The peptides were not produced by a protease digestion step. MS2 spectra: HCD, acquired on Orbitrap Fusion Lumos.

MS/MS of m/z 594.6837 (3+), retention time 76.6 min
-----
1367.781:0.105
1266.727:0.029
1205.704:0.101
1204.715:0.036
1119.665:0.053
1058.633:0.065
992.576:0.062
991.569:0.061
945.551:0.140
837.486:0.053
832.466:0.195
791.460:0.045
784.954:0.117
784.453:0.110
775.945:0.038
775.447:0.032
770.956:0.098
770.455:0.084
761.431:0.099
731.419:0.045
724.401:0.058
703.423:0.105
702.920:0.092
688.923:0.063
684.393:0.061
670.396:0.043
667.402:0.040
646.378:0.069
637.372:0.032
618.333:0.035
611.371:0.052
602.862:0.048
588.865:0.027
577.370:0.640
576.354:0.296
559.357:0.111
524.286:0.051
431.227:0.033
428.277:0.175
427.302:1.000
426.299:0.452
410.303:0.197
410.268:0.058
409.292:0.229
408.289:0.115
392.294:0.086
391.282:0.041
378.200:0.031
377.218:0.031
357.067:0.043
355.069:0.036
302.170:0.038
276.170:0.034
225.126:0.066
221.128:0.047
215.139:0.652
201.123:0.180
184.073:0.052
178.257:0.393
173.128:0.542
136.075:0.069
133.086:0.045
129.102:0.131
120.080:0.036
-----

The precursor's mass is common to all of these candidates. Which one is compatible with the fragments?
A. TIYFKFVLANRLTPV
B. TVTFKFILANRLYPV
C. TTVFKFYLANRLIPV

B
b and y ion matches: 5 for A, 16 for B and 7 for C.

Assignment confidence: 0.99
Assignments: 215.14 (y2), 173.13 (a2), 832.47 (y7), 201.12 (b2), 945.55 (y8), 784.95 (b13++ M+1), 784.45 (b13++), 703.42 (b12++ M+1), 1205.70 (y10), 761.43 (y6), 702.92 (b12++), 646.38 (b11++), 136.08 (imm(Y)), 1058.63 (y9), 724.40 (b6), 837.49 (b7), 524.29 (int. TFKF), 791.46 (y13++), 667.40 (y11++), 302.17 (b3), 775.95 (b13-NH3++), 120.08 (imm(F)), 431.23 (b4-H2O), 775.45 (b13-H2O++), 637.37 (b11-H2O++), 378.20 (y3), 377.22 (int. TFK)